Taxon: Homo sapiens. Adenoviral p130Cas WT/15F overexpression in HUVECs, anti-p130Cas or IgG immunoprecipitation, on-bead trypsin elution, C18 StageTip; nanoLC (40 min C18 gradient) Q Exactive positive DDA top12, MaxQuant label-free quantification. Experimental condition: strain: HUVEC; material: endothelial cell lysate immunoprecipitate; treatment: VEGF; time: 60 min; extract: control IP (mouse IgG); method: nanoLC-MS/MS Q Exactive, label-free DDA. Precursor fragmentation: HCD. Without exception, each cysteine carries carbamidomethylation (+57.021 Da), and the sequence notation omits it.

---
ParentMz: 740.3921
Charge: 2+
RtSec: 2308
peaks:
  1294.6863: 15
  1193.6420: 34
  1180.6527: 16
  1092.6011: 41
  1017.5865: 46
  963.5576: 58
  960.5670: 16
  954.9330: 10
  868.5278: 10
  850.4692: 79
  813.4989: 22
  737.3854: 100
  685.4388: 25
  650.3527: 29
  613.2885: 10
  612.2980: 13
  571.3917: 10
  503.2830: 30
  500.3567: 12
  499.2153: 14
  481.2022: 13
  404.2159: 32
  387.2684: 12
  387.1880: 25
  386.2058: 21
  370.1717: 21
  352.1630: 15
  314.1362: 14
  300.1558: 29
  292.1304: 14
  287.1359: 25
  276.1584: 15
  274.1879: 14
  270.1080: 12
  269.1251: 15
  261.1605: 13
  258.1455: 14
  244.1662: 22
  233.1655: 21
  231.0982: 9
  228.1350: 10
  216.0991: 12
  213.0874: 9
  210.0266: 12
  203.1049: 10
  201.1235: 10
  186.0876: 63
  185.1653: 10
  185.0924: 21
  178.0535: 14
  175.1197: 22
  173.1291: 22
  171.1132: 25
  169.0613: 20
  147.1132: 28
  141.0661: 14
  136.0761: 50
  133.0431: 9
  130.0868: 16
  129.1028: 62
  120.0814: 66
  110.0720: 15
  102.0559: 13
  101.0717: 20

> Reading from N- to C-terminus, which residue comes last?
K, lysine.

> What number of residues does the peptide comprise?
Residues: 13.

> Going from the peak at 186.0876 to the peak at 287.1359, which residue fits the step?
The gap equals 101.0483 and corresponds to threonine (T), which has a residue mass of 101.0477.

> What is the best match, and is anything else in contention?
ANTTELLSFVQEK (99%)

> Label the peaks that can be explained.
{"147.1132": "y1", "276.1584": "y2", "404.2159": "y3", "503.2830": "y4", "650.3527": "y5", "737.3854": "y6", "850.4692": "y7", "963.5576": "y8", "1092.6011": "y9", "1193.6420": "y10", "1294.6863": "y11", "186.0876": "b2", "287.1359": "b3", "129.1028": "y1-H2O", "130.0868": "y1-NH3", "258.1455": "y2-H2O", "386.2058": "y3-H2O", "387.1880": "y3-NH3", "169.0613": "b2-NH3", "269.1251": "b3-H2O", "270.1080": "b3-NH3", "370.1717": "b4-H2O", "499.2153": "b5-H2O", "612.2980": "b6-H2O", "613.2885": "b6-NH3", "173.1291": "internal LS-CO", "185.0924": "internal TT-H2O", "201.1235": "internal LS", "203.1049": "internal TT", "213.0874": "internal TE-H2O", "216.0991": "internal NT", "228.1350": "internal VQ", "231.0982": "internal TE", "101.0717": "imm(Q)", "102.0559": "imm(E)", "120.0814": "imm(F)"}

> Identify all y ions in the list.
y1, y2, y3, y4, y5, y6, y7, y8, y9, y10 and y11.

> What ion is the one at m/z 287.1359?
Identity of m/z 287.1359: b3 - the first 3 residues (ANT), charge 1+.